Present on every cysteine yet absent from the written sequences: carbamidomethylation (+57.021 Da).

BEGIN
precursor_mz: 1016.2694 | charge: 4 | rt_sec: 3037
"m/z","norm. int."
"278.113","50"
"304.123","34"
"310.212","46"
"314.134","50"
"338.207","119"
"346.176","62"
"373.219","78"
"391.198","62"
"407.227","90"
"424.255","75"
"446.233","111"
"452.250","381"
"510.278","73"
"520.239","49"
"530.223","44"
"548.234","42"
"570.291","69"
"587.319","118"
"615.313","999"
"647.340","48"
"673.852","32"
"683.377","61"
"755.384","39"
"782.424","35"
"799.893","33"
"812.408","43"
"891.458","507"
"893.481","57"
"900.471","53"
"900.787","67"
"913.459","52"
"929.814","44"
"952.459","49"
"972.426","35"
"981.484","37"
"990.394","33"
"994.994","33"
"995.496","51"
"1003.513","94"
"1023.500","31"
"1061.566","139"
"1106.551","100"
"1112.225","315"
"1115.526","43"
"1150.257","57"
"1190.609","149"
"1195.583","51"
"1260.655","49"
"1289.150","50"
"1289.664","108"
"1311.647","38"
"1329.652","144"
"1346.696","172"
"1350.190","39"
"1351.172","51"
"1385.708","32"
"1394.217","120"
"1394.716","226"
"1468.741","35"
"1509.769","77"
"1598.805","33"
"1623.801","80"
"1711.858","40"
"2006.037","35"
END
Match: [Gln->pyro-Glu]-QLLNYIPESSFPIGHYTLPTALNYGVEGIPFHHTPR
Certainty: high
Share of listed intensity explained: 76% | Backbone bonds with an ion: 18 of 35 | Order not fixed by the main ion series: Q1-L3, P7-F11, P12-I13, H15-L18, P19-L22, G28-I29, P30-F31, T34-R36
Fragment assignments:
615.313 → b5
891.458 → y7
452.250 → b4
1112.225 → y30+++
1394.716 → y25++ iso1
1346.696 → y12
1190.609 → y10
1061.566 → y9
1394.217 → y25++
338.207 → b3
587.319 → a5
446.233 → y7++
1289.664 → y11
1003.513 → y18++
1623.801 → y14
373.219 → y3
1509.769 → y13
424.255 → a4
510.278 → y4
391.198 → int LNY
995.496 → y18-NH3++ iso1
278.113 → int NY
1289.150 → y23++
314.134 → int PES
1260.655 → y22++
647.340 → y5
310.212 → a3
929.814 → y25+++
812.408 → y14++
548.234 → int PESSF
755.384 → y13++
2006.037 → y18
1468.741 → b13-NH3
994.994 → y18-NH3++
673.852 → y12++
1385.708 → y25-NH3++

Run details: This sample is of Pocillopora acuta origin. Conditions of this sample: material: whole larvae (pool of 10); time: stage 4 settler. Digestion protease: trypsin. The peptide ions were fragmented by HCD; the mass spectrometer was Q Exactive HF.